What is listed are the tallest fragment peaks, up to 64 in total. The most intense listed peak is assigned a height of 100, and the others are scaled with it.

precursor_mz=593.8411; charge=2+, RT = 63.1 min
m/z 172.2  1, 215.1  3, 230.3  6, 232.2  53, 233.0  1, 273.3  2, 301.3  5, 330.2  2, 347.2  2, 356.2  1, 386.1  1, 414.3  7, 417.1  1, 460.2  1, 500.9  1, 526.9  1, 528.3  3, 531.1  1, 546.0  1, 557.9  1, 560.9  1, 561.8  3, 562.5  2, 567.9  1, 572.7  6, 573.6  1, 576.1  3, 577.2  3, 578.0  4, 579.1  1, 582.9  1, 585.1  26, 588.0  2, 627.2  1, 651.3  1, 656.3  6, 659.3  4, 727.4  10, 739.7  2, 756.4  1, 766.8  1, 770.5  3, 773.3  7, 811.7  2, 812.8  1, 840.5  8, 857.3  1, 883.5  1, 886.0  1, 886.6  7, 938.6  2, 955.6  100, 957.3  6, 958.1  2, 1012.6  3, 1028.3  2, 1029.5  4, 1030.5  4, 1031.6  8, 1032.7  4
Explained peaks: 955.6: b8, 232.2: y2, 727.4: b6, 840.5: b7, 773.3: y8, 414.3: b2, 886.6: y9, 656.3: b5, 301.3: b1, 659.3: y7, 528.3: b3, 215.1: y2-NH3, 1012.6: b9, 273.3: a1
Sequence: (tmt)-ALNGAAIDGR, high
Mods: a TMT 6/10/11-plex tag on the N-terminus
Formula: C47[13C]4H88N15[15N]O16
Mass error: +0.7 ppm
Protein's organism: Paratrimastix pyriformis
Measured neutral mass: 1185.668 Da
Peptide ends: one end was not made by the enzyme
Residues the ladder does not order: G4-A5

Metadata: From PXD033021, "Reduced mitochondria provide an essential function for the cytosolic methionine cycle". The material is from Paratrimastix pyriformis. Sample conditions: material: cells; tmt channels: differential centrifugation subcellular fractions (LOPIT). Proteolysis was carried out with trypsin. Fragmentation: CID; instrument: Orbitrap Fusion. Expect fragment mass errors of up to 0.5 m/z.